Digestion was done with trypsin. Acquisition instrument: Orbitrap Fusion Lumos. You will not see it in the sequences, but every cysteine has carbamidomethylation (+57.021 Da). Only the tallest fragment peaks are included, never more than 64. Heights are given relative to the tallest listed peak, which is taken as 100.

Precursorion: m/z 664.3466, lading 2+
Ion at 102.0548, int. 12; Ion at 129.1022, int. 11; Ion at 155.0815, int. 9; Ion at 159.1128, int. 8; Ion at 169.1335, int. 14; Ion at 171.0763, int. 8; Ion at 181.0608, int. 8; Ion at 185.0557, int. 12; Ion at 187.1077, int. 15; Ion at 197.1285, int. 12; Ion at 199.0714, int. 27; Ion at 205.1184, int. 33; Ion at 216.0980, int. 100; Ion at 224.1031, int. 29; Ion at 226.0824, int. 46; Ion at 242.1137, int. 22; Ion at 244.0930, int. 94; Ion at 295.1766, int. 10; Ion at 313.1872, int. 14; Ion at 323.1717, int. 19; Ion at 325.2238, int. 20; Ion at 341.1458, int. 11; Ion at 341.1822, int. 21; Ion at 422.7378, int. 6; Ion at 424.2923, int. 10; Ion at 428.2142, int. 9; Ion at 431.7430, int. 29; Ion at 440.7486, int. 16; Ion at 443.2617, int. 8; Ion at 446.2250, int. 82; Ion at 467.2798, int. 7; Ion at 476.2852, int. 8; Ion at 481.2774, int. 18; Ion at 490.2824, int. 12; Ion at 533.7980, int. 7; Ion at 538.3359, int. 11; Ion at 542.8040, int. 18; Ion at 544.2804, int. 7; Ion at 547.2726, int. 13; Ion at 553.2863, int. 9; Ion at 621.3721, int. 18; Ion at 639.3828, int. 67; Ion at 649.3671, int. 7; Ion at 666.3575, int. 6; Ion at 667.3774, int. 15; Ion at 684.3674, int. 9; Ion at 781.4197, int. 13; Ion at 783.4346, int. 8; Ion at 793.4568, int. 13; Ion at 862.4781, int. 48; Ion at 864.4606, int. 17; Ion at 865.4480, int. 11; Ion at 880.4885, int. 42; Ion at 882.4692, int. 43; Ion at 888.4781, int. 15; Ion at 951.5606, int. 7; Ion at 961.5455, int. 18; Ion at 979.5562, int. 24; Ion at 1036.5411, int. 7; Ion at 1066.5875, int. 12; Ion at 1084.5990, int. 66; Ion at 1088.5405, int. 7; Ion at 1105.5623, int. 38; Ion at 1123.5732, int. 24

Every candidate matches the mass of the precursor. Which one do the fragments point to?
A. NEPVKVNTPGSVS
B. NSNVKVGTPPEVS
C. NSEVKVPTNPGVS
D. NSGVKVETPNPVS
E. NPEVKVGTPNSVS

The answer is A, NEPVKVNTPGSVS.

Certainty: firm
Fragment annotation: a2 at 216.0980; b2 at 244.0930; y5 at 446.2250; a6 at 639.3828; y11 at 1084.5990; b2-H2O at 226.0824; b8 at 882.4692; b11-H2O at 1105.5623; y2 at 205.1184; int(PGS-H2O) at 224.1031; b11 at 1123.5732; int(PGS) at 242.1137; int(PGSV) at 341.1822; int(PVK) at 325.2238; y11^2 at 542.8040; b8-H2O at 864.4606; y2-H2O at 187.1077; b6 at 667.3774; y9 at 888.4781; int(PV-CO) at 169.1335; b7 at 781.4197; y6 at 547.2726; immonium E at 102.0548; int(PV) at 197.1285; y11-H2O at 1066.5875; b8-NH3 at 865.4480; b3 at 341.1458; int(PVKVN) at 538.3359; int(PVKV) at 424.2923; b11-H2O^2 at 553.2863; int(PG) at 155.0815; y5-H2O at 428.2142; int(KVNT) at 443.2617; b10 at 1036.5411; b6-H2O at 649.3671; y11-H2O^2 at 533.7980